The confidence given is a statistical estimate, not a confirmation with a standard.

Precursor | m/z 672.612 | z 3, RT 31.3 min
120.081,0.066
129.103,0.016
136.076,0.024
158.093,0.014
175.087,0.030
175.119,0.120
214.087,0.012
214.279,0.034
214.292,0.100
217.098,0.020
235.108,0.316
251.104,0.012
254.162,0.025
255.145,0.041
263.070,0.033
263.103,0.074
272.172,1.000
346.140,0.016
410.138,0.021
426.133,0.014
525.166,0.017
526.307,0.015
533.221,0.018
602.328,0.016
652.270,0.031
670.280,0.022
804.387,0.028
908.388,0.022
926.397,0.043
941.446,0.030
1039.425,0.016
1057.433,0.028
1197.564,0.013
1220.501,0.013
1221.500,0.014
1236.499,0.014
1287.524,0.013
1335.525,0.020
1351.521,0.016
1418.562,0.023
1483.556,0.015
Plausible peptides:
* DFM[+15.9949]DYMGAQHSDSKDPR, secure, 98%
Explained intensity: 77%
Bond coverage: 9 of 16
Organism: Homo sapiens
Residues whose order the peaks leave open: D1-F2, Y5-M6, G7-Q9, S11-D12, S13-D15
What each peak is: 175.119 y1 +R, 272.172 y2 +P, 602.328 y5 +SKD, 804.387 y7 +SD, 941.446 y8 +H, 1197.564 y11 +GAQ, 263.103 b2 +DF, 410.138 b3 +M[+15.9949], 525.166 b4 +D, 158.093 y1-NH3, 254.162 y2-H2O, 255.145 y2-NH3, 346.140 b3-CH4SO, 235.108 a2, 263.070 int M[+15.9949]D, 426.133 int M[+15.9949]DY, 120.081 imm(F), 136.076 imm(Y)

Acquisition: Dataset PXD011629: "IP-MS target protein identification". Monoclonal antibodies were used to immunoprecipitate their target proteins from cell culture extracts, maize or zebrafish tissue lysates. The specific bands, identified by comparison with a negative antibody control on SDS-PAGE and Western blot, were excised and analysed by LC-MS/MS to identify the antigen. Experimental condition: material: SDS-PAGE gel band of immunoprecipitate; treatment: immunoprecipitation with monoclonal antibody; extract: antibody pull-down, in-gel digest. The proteins were cleaved with trypsin. How were the ions fragmented? By HCD.